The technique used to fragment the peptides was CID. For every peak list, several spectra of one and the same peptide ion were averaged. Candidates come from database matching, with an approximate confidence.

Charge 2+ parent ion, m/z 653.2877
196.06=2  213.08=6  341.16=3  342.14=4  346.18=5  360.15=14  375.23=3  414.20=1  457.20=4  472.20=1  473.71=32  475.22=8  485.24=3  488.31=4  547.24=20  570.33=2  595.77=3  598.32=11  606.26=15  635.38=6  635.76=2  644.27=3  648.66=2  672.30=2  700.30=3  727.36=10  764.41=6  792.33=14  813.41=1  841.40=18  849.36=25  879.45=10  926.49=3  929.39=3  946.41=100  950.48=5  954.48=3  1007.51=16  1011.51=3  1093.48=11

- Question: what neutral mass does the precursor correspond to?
  Neutral mass: 1304.561 Da; formula: (m/z − 1.00728) × 2.

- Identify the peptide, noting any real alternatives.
  DPFPGWMEGNR
How sure: near certain
Other contenders: none in contention

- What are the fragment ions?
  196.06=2[none]  213.08=6[b2]  341.16=3[int. PGW]  342.14=4[b3-18]  346.18=5[y3]  360.15=14[b3]  375.23=3[none]  414.20=1[none]  457.20=4[b4]  472.20=1[int. PGWM]  473.71=32[y8(2+)]  475.22=8[y4]  485.24=3[none]  488.31=4[none]  547.24=20[y9(2+)]  570.33=2[none]  595.77=3[y10(2+)]  598.32=11[none]  606.26=15[y5]  635.38=6[none]  635.76=2[none]  644.27=3[prec-18(2+)]  648.66=2[none]  672.30=2[a6]  700.30=3[b6]  727.36=10[none]  764.41=6[none]  792.33=14[y6]  813.41=1[none]  841.40=18[none]  849.36=25[y7]  879.45=10[none]  926.49=3[none]  929.39=3[y8-17]  946.41=100[y8]  950.48=5[none]  954.48=3[none]  1007.51=16[none]  1011.51=3[none]  1093.48=11[y9]

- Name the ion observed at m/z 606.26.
  The signal at m/z 606.26 is annotated y5: the last 5 residues (MEGNR), charge 1+.

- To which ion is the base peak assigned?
  The peak at m/z 946.41 comes from y8, that is, the last 8 residues (PGWMEGNR), charge 1+.

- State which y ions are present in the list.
  y3, y4, y5, y6, y7, y8, y9 and y10.

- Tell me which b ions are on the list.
  b2, b3, b4 and b6.